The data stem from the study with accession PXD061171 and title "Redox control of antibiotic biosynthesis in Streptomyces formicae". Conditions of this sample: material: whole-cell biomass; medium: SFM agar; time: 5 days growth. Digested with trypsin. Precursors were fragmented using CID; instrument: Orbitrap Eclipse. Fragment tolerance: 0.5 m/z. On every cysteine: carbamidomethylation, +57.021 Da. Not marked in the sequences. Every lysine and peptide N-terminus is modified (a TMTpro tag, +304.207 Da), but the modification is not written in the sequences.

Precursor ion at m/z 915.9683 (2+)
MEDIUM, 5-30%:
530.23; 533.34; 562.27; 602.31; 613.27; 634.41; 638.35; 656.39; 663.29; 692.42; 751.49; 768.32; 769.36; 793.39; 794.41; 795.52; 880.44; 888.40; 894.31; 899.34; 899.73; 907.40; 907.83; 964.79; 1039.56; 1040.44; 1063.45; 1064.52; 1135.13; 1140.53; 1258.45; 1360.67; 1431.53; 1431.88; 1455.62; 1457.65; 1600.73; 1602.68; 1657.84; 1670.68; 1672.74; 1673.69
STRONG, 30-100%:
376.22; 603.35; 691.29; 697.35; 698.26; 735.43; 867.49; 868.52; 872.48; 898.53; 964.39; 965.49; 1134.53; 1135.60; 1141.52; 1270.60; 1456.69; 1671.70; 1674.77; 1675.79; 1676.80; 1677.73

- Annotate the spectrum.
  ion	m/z
y8	867.49
y6	697.35
b6	964.39
b8	1134.53
b1	376.22
b3	691.29
b7	1063.45
y7	768.32
y11	1140.53
b2	562.27
y10	1039.56
b3 isotope	692.42
y13	1455.62
a3	663.29

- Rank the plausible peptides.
  1. AWETGDVAPQAPER (0.99)

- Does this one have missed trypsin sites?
  None present.

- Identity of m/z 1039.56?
  You are looking at y10 at m/z 1039.56, which corresponds to the last 10 residues (GDVAPQAPER), charge 1+.